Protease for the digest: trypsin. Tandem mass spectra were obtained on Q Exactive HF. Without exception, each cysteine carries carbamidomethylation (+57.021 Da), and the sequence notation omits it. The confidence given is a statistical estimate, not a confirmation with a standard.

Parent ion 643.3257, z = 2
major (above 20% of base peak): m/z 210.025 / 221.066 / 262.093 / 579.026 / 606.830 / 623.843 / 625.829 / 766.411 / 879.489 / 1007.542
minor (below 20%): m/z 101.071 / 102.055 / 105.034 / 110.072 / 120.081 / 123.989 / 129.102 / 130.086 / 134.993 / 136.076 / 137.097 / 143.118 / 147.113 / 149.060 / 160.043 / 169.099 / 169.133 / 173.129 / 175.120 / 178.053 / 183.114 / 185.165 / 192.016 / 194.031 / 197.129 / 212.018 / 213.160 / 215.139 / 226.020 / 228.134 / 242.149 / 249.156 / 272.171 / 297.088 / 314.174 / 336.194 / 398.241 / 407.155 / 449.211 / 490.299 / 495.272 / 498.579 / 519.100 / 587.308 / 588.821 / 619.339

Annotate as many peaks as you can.
101.071 imm(Q), 102.055 imm(E), 120.081 imm(F), 136.076 imm(Y), 175.120 y1, 407.155 b3, 490.299 y4, 495.272 y8-H2O(2+), 619.339 y5, 766.411 y6, 879.489 y7, 1007.542 y8

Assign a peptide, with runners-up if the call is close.
YDQLFETTLR
Est. probability: 99%

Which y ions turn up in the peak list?
y1, y4, y5, y6, y7 and y8.